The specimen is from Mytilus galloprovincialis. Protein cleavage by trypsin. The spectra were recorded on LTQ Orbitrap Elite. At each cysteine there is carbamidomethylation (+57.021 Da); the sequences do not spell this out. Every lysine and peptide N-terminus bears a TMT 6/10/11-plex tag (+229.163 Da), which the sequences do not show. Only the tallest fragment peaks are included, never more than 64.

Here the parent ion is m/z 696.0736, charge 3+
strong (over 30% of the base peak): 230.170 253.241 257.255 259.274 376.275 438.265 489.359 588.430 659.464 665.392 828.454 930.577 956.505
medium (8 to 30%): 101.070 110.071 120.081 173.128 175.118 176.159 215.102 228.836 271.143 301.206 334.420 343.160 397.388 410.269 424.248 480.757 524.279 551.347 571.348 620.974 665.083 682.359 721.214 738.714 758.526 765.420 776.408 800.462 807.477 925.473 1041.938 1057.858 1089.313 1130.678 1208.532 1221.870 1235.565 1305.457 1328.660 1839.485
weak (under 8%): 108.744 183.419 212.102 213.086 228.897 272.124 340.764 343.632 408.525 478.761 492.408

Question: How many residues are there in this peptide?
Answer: 15 residues.

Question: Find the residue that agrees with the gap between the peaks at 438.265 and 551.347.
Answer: Taking the difference yields 113.082, in agreement with leucine or isoleucine (L/I), residue mass 113.084.

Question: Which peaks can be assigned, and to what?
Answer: 101.070 imm(Q), 110.071 imm(H), 215.102 internal DV, 230.170 whole tag, 272.124 internal VGD, 301.206 b1, 343.160 internal GDVA, 376.275 y1, 410.269 a2, 438.265 b2, 478.761 b6^2, 489.359 y2, 551.347 b3, 588.430 y3, 659.464 y4, 665.392 b4, 758.526 y5, 800.462 a5, 828.454 b5, 930.577 y7, 956.505 b6, 1328.660 b10

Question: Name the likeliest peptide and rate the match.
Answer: AHLNYQTVGDVAVIK 99%

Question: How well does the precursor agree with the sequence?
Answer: With a calculated m/z of 696.0735, the error comes to +0.1 ppm.

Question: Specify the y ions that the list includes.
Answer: y1, y2, y3, y4, y5 and y7.